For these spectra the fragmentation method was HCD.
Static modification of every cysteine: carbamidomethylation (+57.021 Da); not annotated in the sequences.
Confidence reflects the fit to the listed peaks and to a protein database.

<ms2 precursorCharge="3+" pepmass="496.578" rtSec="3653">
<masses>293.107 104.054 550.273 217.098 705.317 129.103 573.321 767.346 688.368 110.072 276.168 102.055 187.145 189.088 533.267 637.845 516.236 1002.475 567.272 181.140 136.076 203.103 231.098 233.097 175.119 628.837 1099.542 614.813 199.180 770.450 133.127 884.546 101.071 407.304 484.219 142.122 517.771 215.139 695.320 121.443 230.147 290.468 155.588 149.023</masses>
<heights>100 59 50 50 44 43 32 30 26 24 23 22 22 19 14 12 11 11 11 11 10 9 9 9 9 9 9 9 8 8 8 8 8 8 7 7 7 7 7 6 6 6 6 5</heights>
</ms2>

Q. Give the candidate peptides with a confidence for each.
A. MEKPPSLGDQETR (prob. 0.99)

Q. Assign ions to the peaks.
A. 101.071: Imm-Q, 102.055: Imm-E, 104.054: Imm-M, 175.119: y1, 233.097: a2, 276.168: y2, 516.236: y4-17, 533.267: y4, 550.273: y10(2+), 705.317: y6, 1002.475: y9, 1099.542: y10

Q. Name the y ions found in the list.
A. y1, y2, y4, y6, y9 and y10.

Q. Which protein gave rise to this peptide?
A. Sperm-associated antigen 7 (SPAG7, O75391), residues 12 to 24.

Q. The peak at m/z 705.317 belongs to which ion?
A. m/z 705.317: y6, the last 6 residues (GDQETR), charge 1+.